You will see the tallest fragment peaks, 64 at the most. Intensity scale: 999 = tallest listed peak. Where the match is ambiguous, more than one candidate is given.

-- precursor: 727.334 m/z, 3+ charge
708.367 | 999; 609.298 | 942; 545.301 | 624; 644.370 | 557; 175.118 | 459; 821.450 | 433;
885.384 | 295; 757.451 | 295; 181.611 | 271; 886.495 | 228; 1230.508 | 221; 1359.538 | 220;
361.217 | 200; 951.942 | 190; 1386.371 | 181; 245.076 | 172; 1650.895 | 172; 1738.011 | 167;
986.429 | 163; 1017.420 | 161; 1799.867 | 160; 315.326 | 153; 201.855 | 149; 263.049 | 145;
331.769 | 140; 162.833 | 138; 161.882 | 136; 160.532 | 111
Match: EPGENGTSLTDEELVTM(+15.99)SVR, probability 0.90
PTMs: oxidation on M17 | Theoretical neutral mass: 2178.9951 Da | Share of listed intensity explained: 72% | Protein match: Transcription factor MafG (Mafg, O54790) | Position in protein: 16-35 | Precursor neutral mass: 2178.980 Da
Labelled peaks:
708.367 | 999 <y6>; 609.298 | 942 <y5>; 545.301 | 624 <y5-CH4SO>; 644.370 | 557 <y6-CH4SO>; 175.118 | 459 <y1>; 821.450 | 433 <y7>;
885.384 | 295 <b9>; 757.451 | 295 <y7-CH4SO>; 181.611 | 271 <n/a>; 886.495 | 228 <y8-CH4SO>; 1230.508 | 221 <b12>; 1359.538 | 220 <b13>;
361.217 | 200 <y3>; 951.942 | 190 <n/a>; 1386.371 | 181 <n/a>; 245.076 | 172 <internal DE>; 1650.895 | 172 <n/a>; 1738.011 | 167 <n/a>;
986.429 | 163 <b10>; 1017.420 | 161 <n/a>; 1799.867 | 160 <n/a>; 315.326 | 153 <n/a>; 201.855 | 149 <n/a>; 263.049 | 145 <n/a>;
331.769 | 140 <n/a>; 162.833 | 138 <n/a>; 161.882 | 136 <n/a>; 160.532 | 111 <n/a>

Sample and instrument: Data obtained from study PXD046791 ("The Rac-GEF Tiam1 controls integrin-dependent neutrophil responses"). The analysed material came from Mus musculus. The sample: material: neutrophils; treatment: fMLP; bait GST-Rac1-G15A; extract: GST-Rac1-G15A pull-down, high-pH reversed-phase fractions. Cleaved with trypsin. Acquired on Orbitrap Fusion Lumos with HCD.